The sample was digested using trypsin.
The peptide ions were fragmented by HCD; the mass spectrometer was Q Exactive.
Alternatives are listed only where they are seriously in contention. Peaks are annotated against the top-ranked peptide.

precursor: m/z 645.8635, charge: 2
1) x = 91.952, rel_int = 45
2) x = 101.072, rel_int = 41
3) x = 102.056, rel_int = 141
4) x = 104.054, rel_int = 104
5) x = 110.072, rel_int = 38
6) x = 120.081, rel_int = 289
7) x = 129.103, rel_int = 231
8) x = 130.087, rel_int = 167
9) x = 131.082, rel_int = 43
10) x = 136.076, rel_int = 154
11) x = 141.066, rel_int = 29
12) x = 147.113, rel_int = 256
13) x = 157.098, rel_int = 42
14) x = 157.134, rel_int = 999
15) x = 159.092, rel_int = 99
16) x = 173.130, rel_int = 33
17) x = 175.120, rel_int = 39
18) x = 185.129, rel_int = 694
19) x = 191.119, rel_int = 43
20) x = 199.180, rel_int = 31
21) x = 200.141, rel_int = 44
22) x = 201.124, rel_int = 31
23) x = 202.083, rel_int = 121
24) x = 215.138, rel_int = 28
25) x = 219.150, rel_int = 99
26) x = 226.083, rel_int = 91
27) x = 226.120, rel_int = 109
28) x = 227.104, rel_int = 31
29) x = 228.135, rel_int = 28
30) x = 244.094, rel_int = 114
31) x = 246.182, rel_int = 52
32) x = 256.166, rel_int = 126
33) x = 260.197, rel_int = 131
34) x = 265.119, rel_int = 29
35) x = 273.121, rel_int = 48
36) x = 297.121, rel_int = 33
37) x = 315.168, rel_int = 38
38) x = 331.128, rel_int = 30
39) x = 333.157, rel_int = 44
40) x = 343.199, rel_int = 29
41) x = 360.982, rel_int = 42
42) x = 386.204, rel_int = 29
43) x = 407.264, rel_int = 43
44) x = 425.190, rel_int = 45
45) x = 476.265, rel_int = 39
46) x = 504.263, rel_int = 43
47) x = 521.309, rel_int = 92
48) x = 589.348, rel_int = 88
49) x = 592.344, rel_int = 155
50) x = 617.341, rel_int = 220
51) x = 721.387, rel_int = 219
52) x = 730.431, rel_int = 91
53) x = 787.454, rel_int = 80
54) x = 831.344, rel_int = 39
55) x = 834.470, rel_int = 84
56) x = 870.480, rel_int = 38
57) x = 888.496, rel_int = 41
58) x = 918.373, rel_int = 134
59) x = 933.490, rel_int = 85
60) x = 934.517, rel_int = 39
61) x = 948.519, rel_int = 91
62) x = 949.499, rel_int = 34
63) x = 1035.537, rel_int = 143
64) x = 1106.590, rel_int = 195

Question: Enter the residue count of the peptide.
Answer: 12 residues long.

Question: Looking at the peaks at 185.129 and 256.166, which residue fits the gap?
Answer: A residue mass of 71.037, that of alanine (A), matches the observed gap of 71.037.

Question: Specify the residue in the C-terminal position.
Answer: Lysine, K.

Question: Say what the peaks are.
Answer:
147.113  y_1 +K
260.197  y_2 +L
407.264  y_3 +F
521.309  y_4 +N
592.344  y_5 +A
721.387  y_6 +E
834.470  y_7 +L
948.519  y_8 +N
1035.537  y_9 +S
1106.590  y_10 +A
185.129  b_2 +AI
256.166  b_3 +A
343.199  b_4 +S
129.103  y_1-H2O
130.087  y_1-NH3
157.134  a_2
200.141  internal NL-CO
202.083  internal SN
228.135  internal NL
273.121  internal ASN
315.168  internal SNL
333.157  internal ANF
386.204  internal IASN
102.056  imm. E
120.081  imm. F

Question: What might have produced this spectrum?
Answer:
1) AIASNLEANFLK (0.99)